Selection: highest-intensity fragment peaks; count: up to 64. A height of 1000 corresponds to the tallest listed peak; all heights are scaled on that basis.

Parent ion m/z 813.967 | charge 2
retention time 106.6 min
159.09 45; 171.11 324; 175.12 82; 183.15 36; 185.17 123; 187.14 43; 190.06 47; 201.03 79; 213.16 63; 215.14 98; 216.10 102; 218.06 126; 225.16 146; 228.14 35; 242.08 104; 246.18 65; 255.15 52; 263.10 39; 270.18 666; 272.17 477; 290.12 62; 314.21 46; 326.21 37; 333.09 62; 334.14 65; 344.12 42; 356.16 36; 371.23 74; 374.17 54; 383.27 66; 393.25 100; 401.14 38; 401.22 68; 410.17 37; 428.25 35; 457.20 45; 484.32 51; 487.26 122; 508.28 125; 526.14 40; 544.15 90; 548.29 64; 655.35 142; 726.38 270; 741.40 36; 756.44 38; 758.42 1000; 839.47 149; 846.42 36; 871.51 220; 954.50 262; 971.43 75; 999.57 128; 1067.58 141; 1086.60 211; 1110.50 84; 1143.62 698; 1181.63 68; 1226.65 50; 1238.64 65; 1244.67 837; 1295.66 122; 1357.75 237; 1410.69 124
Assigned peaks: y6 (758.42) | y11 (1244.67) | y10 (1143.62) | b3 (270.18) | y2 (272.17) | b2 (171.11) | y12 (1357.75) | y7 (871.51) | y9 (1086.60) | y8 (999.57) | internal IV-28 (185.17) | internal PIFE (487.26) | internal SQ (216.10) | internal IT (215.14) | y1 (175.12) | internal VITG (371.23) | y3 (401.22) | b4 (383.27) | y4 (548.29) | internal IV (213.16) | internal TGSQ (374.17) | y2-17 (255.15) | b5 (484.32) | y11-18 (1226.65) | internal VIT (314.21) | internal IT-28 (187.14) | y6-17 (741.40)
Rank 1: GIVITGSQIPIFEPR - 99%
Chemical formula: C75H123N19O21
Calculated mass: 1625.9141 Da
Share of listed intensity explained: 66%
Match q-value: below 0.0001
Measured neutral mass: 1625.919 Da
Order taken from the database: G1-I2, P10-I11

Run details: The material is from Bombyx mori. Sample conditions: material: whole animal; time: pupa, day 3 post-pupation; stage: pupa. Digestion of the proteins employed trypsin. MS instrument: Orbitrap Exploris 480 | fragmentation: HCD.